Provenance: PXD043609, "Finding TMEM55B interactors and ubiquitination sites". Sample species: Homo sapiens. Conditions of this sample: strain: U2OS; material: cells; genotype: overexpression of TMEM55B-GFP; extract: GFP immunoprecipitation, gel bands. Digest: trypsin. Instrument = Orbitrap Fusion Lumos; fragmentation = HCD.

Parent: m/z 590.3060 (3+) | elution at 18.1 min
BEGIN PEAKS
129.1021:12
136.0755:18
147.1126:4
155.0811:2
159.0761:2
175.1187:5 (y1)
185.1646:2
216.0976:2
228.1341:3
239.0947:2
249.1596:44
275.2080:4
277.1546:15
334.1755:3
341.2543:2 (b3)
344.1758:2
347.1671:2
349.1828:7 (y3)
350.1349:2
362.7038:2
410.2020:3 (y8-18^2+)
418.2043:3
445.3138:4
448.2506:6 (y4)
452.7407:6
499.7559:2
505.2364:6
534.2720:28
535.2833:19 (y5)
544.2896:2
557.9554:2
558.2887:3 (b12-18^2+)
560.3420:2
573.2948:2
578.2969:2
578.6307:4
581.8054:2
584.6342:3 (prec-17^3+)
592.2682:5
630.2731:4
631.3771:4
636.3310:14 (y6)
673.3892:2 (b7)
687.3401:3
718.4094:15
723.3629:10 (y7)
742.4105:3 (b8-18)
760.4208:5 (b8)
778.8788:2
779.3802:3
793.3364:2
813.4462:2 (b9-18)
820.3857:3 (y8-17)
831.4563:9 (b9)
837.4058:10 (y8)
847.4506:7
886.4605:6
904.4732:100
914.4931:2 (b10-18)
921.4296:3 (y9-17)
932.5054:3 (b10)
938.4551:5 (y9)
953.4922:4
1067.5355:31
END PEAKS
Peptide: KVLGSSTSATNSTSVSSR [almost certain]
PTMs: none
Theoretical neutral mass: 1767.8963 Da
Precursor mass error: -0.1 ppm
Matched intensity: 24%
Source protein: PCNA-associated factor (PCLAF, Q15004)
Residues: 24-41
Protein's organism: Homo sapiens
Residues the ladder does not order: K1-L3, G4-T7